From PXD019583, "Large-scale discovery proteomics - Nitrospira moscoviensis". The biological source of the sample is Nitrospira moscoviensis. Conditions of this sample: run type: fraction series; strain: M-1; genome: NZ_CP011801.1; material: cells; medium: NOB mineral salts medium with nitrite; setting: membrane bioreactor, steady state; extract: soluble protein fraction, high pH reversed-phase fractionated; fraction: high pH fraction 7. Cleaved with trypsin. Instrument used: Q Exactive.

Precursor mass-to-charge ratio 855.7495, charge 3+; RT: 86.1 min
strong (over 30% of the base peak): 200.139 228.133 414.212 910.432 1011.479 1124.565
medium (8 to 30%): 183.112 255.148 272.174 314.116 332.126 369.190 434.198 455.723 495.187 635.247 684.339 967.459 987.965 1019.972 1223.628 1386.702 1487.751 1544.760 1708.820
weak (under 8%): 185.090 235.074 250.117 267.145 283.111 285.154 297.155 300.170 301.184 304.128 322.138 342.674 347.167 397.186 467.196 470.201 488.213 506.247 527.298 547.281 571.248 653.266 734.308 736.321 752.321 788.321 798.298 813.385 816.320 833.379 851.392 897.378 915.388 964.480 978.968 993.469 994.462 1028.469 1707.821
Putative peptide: NIWIPSM(ox)YGTYVITPEHLSGDR
How sure: 0.99
Formula: C116H173N29O35S | Mass error: -4.0 ppm | Share of listed intensity explained: 80% | Backbone bonds with an ion: 16 of 21 | Source protein: Uncharacterized protein (NITMOv2_0186, A0A0K2G6M7) | Residues: 90-111 | Observed mass: 2564.227 Da | Order taken from the database: N1-I2, P5-M7, G20-R22
Matched peaks: int. PS at 185.090, a2 at 200.139, b2 at 228.133, int. SM(ox) at 235.074, int. IW-CO at 272.174, int. IW at 300.170, int. YGT-H2O at 304.128, int. PSM(ox)-H2O at 314.116, int. YGT at 322.138, int. PSM(ox) at 332.126, y6²⁺ at 342.674, y3 at 347.167, b3-NH3 at 397.186, b3 at 414.212, y4 at 434.198, y8²⁺ at 455.723, int. PSM(ox)Y at 495.187, y9²⁺ at 506.247, b4 at 527.298, y5 at 547.281, y6 at 684.339, y7 at 813.385, y8 at 910.432, y9-H2O at 993.469, y9-NH3 at 994.462, y9 at 1011.479, y18²⁺ at 1019.972, y10 at 1124.565, y11 at 1223.628, y12 at 1386.702, y13 at 1487.751, y14 at 1544.760, y15 at 1707.821, y15 M+1 at 1708.820